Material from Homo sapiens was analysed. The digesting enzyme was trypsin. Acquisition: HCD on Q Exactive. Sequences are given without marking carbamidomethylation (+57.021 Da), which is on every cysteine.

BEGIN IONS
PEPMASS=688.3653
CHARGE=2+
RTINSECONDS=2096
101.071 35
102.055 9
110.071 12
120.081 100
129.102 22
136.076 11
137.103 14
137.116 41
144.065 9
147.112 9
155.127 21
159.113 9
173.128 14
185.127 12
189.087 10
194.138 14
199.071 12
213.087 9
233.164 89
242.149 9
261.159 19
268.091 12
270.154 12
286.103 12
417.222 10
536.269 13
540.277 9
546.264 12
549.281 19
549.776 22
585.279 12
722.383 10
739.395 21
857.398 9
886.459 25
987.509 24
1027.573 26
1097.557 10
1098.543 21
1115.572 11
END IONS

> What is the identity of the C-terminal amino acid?
Residue: lysine (K).

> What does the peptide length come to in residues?
It has 11 residues.

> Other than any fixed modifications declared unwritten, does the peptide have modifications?
Yes (a heavy SILAC label on K7 and a heavy SILAC label on K11).

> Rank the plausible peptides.
FIQTFGK(+8.01)EFDK(+8.01) (confidence 99%)

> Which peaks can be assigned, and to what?
* 155.127 = y1
* 270.154 = y2
* 417.222 = y3
* 546.264 = y4
* 739.395 = y6
* 886.459 = y7
* 987.509 = y8
* 1115.572 = y9
* 261.159 = b2
* 137.116 = y1-H2O
* 1097.557 = y9-H2O
* 1098.543 = y9-NH3
* 549.281 = y9-H2O++
* 549.776 = y9-NH3++
* 233.164 = a2
* 194.138 = internal GK(+8.01)
* 242.149 = internal IQ
* 101.071 = Imm-Q
* 102.055 = Imm-E
* 120.081 = Imm-F

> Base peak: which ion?
For m/z 120.081, the assignment is Imm-F: the immonium ion of phenylalanine.

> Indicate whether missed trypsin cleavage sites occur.
Zero.